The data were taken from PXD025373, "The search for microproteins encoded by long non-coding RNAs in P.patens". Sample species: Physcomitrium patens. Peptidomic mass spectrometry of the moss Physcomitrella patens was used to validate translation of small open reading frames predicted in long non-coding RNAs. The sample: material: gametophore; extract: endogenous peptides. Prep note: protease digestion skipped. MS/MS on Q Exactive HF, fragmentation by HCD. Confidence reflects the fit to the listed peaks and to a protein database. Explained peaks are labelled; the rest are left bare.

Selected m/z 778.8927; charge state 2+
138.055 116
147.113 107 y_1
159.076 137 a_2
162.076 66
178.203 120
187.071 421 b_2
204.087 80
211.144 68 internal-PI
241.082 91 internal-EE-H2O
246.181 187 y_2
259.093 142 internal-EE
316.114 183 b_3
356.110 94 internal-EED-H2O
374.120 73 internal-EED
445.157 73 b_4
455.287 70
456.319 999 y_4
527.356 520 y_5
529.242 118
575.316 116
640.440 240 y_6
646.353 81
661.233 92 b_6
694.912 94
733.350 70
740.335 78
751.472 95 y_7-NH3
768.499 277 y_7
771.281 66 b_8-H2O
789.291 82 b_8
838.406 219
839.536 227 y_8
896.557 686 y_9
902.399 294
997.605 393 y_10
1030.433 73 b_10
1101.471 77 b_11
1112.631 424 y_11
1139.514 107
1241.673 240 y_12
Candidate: GEEEDTGAQIAPIVK (confidence 99%)
Modifications: none
Elemental formula: C66H109N17O26
Theoretical neutral mass: 1555.7730 Da
Share of listed intensity explained: 79%
Backbone bonds with an ion: 12 of 14
Precursor neutral mass: 1555.771 Da
Order taken from the database: G1-E2, P12-I13